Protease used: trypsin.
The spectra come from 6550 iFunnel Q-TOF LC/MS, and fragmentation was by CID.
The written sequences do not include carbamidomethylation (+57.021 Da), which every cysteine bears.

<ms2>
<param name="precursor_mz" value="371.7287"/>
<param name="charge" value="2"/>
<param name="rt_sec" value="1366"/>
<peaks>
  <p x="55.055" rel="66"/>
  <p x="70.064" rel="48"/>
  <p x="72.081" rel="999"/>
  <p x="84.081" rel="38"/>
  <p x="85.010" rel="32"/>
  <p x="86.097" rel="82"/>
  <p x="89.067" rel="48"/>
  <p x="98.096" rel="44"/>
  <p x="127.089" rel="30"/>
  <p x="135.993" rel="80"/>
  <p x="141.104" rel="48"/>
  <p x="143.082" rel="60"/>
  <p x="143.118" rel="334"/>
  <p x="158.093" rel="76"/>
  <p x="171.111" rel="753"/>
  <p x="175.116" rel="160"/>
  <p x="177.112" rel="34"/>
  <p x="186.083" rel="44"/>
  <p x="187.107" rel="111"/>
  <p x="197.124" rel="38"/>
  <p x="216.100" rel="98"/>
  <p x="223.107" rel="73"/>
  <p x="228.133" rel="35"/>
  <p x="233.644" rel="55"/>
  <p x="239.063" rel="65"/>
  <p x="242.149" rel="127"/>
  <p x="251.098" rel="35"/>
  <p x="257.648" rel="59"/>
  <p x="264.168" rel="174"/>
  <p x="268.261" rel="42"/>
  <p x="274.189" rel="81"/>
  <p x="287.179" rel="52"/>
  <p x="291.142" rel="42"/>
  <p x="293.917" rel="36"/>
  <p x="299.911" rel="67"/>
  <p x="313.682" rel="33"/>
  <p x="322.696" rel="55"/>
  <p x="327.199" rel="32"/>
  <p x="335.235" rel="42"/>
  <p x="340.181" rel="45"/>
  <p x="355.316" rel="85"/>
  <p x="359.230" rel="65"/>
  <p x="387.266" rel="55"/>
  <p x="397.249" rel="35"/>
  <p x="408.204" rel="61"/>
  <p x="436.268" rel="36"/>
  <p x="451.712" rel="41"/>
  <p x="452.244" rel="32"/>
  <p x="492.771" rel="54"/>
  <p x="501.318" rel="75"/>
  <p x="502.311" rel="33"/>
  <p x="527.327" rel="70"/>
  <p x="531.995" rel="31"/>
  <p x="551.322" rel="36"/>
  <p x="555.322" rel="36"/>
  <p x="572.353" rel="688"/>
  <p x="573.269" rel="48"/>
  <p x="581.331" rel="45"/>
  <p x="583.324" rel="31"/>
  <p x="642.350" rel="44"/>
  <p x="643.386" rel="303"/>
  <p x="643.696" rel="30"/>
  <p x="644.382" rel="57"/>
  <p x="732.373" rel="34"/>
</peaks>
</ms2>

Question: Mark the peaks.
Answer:
| m/z | ion |
|---|---|
| 175.12 | y1 |
| 274.19 | y2 |
| 387.27 | y3 |
| 501.32 | y4 |
| 572.35 | y5 |
| 643.39 | y6 |
| 171.11 | b2 |
| 242.15 | b3 |
| 158.09 | y1-NH3 |
| 555.32 | y5-NH3 |
| 313.68 | y6-NH3²⁺ |
| 452.24 | b5-NH3 |
| 551.32 | b6-NH3 |
| 143.12 | a2 |
| 143.08 | int(AA) |
| 228.13 | int(NL) |
| 327.20 | int(NLV) |
| 72.08 | imm V |
| 86.10 | imm L/I |

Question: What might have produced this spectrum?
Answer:
* VAANLVR, 90%

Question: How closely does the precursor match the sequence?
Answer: That is an error of -9.2 ppm, since the calculated m/z is 371.7321.

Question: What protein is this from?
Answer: Phospholipid-transporting ATPase (L484_025921, W9RI34, Morus notabilis), residues 1248 to 1254 (not unique: other genes encoding it, 1).